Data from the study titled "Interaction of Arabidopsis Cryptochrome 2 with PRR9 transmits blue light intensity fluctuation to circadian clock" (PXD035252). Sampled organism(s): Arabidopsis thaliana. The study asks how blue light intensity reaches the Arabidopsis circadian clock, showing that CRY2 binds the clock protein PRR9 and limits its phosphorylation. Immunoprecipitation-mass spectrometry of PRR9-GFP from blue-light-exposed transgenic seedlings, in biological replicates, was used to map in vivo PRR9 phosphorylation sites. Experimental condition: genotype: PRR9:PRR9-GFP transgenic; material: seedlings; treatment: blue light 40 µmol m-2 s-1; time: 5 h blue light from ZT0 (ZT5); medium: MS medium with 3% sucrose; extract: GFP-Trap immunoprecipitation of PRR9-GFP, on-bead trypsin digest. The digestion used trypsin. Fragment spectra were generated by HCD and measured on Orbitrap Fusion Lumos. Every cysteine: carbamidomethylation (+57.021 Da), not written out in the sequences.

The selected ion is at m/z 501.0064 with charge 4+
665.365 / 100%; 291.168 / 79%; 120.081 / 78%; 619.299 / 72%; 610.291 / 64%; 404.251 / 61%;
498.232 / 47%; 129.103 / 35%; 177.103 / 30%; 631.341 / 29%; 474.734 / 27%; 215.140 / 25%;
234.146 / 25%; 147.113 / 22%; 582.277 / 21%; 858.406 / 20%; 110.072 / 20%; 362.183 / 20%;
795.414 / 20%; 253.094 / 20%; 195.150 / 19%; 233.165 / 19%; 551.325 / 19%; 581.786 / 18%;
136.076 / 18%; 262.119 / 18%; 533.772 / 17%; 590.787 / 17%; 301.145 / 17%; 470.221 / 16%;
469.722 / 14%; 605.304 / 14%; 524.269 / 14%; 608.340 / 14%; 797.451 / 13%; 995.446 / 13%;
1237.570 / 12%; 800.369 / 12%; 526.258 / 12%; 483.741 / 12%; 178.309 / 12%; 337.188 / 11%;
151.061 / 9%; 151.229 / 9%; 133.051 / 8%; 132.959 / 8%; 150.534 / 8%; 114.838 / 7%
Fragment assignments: 110.07 (immonium H); 120.08 (immonium F); 129.10 (y1-H2O+); 147.11 (y1+); 215.14 (a2+); 234.15 (y2+); 253.09 (internal-HD); 262.12 (internal-GGF); 291.17 (y3+); 362.18 (b3-H2O+); 404.25 (y4+); 474.73 (b8-H2O++); 483.74 (b8++); 524.27 (b9-H2O++); 551.33 (y5+); 581.79 (b10-H2O++); 582.28 (b10-NH3++); 590.79 (b10++); 608.34 (y6+); 610.29 (b11-H2O++); 619.30 (b11++); 665.37 (y7+); 1237.57 (b11+)
Potential peptides:
- EIHDSIRDVDGVGGFIGSK (99%)
PTMs: none
Monoisotopic mass: 1999.9963 Da
Share of listed intensity explained: 66%
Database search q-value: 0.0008
Precursor neutral mass: 1999.996 Da